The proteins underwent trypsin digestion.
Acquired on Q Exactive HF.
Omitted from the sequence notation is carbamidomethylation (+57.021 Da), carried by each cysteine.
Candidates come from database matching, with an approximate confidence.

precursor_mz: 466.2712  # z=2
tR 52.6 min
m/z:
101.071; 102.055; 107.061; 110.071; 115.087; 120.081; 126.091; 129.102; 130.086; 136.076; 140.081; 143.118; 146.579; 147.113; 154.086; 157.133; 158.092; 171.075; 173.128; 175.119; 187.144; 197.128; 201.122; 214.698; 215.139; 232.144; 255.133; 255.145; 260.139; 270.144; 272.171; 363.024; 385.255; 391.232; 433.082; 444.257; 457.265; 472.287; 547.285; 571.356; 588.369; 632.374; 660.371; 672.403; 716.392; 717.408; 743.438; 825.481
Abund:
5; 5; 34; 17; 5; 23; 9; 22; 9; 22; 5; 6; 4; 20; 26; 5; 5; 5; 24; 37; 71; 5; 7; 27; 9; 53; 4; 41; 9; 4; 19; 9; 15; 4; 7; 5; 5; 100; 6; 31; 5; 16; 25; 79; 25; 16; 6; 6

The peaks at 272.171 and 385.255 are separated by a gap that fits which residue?
Observed difference: 113.084. Matching residue: leucine or isoleucine (L/I). Residue mass: 113.084.

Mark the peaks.
175.119 y1+ +R | 272.171 y2+ +P | 385.255 y3+ +L | 472.287 y4+ +S | 547.285 b5+ | 660.371 b6+ +L | 158.092 y1-NH3+ | 255.145 y2-NH3+ | 101.071 a1+ | 632.374 a6+ | 457.265 precursor-H2O++ | 120.081 immonium F

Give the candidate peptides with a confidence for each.
  QAFISLPR | strong

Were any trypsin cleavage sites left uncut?
No site was missed.

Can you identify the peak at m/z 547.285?
At m/z 547.285 the ion is b5+, which denotes the first 5 residues (QAFIS), charge 1+.

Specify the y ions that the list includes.
y1, y2, y3 and y4.